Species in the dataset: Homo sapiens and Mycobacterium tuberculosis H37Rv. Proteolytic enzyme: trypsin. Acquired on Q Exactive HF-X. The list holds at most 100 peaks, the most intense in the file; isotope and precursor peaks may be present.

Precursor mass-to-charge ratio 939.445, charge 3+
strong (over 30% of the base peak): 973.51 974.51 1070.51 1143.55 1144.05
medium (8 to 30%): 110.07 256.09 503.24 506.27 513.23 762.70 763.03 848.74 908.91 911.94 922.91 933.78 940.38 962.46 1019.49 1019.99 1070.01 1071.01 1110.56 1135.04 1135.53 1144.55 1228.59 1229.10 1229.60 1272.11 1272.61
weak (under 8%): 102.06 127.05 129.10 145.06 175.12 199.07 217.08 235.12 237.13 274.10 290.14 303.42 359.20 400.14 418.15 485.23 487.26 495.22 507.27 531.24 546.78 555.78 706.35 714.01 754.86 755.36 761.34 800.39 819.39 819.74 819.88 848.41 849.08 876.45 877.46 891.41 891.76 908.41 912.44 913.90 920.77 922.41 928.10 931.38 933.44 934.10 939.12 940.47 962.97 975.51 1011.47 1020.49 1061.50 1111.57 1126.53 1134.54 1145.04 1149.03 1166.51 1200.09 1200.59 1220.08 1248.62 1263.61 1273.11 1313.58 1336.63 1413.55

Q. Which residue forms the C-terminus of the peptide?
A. Arginine, i.e. R.

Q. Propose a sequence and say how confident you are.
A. GSESGIFTNTK(cam)ESSSHHPGIAEFPSR, highly likely, 90%

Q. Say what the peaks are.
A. imm E (102.06), imm H (110.07), b2-H2O+ (127.05), b2+ (145.06), y1+ (175.12), int SE-H2O (199.07), int SE (217.08), int HP (235.12), b3-H2O+ (256.09), b3+ (274.10), y3+ (359.20), b5-H2O+ (400.14), b5+ (418.15), y9++ (487.26), a6+ (503.24), y4+ (506.27), y4+ M+1 (507.27), b6-H2O+ (513.23), b6+ (531.24), y10-H2O++ (546.78), y10++ (555.78), y6+ (706.35), y14++ (754.86), y14++ M+1 (755.36), b8-H2O+ (761.34), y15++ (819.39), y23+++ (848.41), y23+++ M+1 (848.74), y23+++ M+2 (849.08), y8+ (876.45), y8+ M+1 (877.46), y16++ (911.94), y16++ M+1 (912.44), b17-NH3++ (913.90), b17++ (922.41), b17++ M+1 (922.91), parent-H2O+++ (933.44), parent-NH3+++ (933.78), parent-NH3+++ M+1 (934.10), y17++ (962.46), y17++ M+1 (962.97), y9+ (973.51), y9+ M+1 (974.51), y9+ M+2 (975.51), y18++ (1019.49), y18++ M+1 (1019.99), y18++ M+2 (1020.49), y19-NH3++ (1061.50), y19++ (1070.01), y19++ M+1 (1070.51), y19++ M+2 (1071.01), y10+ (1110.56), y10+ M+1 (1111.57), y20-H2O++ (1134.54), y20-NH3++ (1135.04), y20-NH3++ M+1 (1135.53), y20++ (1143.55), y20++ M+1 (1144.05), y20++ M+2 (1144.55), y20++ M+3 (1145.04), y21++ (1200.09), y21++ M+1 (1200.59), y22-NH3++ (1220.08), y22++ (1228.59), y22++ M+1 (1229.10), y22++ M+2 (1229.60), y23-NH3++ (1263.61), y23++ (1272.11), y23++ M+1 (1272.61), y23++ M+2 (1273.11), y24++ (1336.63)